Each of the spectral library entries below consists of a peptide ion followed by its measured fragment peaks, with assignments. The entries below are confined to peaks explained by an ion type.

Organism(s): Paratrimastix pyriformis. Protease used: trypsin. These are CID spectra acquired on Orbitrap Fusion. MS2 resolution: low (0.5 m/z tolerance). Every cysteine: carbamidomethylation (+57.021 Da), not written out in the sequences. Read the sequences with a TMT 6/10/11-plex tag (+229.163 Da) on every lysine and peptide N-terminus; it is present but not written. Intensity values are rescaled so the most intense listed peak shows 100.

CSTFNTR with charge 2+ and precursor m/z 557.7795
175.22 13 y1
259.19 11 y2-NH3
362.26 14 a1
373.32 8 y3-NH3
390.17 32 y3 or b1
449.21 7 a2
477.25 16 b2
520.15 6 y4-NH3
549.06 99 precursor-H2O(2+)
578.20 29 b3
638.36 13 y5
697.37 7 a4
707.27 13 b4-H2O or y6-H2O
725.41 100 y6
839.51 64 b5
940.55 28 b6
How sure: firm

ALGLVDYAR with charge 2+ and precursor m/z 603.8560
175.14 4 y1
301.31 10 b1
386.25 8 a2
409.28 83 y3
410.29 4 y3 M+1
414.38 9 b2
471.29 5 b3
507.29 4 y4-NH3
584.32 15 b4
594.86 16 precursor-H2O(2+)
793.51 14 y7
798.47 100 b6
799.53 7 b6 M+1
906.59 15 y8
961.57 7 b7
1032.84 10 b8
How sure: firm